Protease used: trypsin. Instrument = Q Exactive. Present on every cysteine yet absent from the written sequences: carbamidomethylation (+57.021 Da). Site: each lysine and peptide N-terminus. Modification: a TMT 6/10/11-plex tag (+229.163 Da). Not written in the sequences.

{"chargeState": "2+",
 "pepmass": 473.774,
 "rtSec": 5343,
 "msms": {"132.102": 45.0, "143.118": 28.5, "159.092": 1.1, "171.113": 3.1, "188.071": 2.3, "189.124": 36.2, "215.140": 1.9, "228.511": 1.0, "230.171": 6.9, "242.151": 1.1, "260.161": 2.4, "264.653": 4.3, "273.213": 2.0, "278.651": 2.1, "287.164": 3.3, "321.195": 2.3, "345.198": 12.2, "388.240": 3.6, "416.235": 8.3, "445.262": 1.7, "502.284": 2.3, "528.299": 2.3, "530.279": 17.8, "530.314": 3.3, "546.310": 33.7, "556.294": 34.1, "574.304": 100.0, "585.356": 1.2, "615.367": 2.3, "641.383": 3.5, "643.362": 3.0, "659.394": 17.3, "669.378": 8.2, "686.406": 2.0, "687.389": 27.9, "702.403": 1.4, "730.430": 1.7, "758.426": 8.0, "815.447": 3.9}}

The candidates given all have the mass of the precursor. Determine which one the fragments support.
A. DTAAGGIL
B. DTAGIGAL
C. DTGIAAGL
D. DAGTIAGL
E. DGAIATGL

Answer: D

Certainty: very high
Peak annotations: 574.30: b4, 132.10: y1, 189.12: y2, 556.29: b4-H2O, 546.31: a4, 687.39: b5, 659.39: a5, 345.20: b1, 416.24: b2, 669.38: b5-H2O, 758.43: b6, 230.17: cleaved tag, 815.45: b7, 388.24: a2, 171.11: y2-H2O, 260.16: y3, 215.14: internal TI, 730.43: a6, 445.26: a3, 242.15: y3-H2O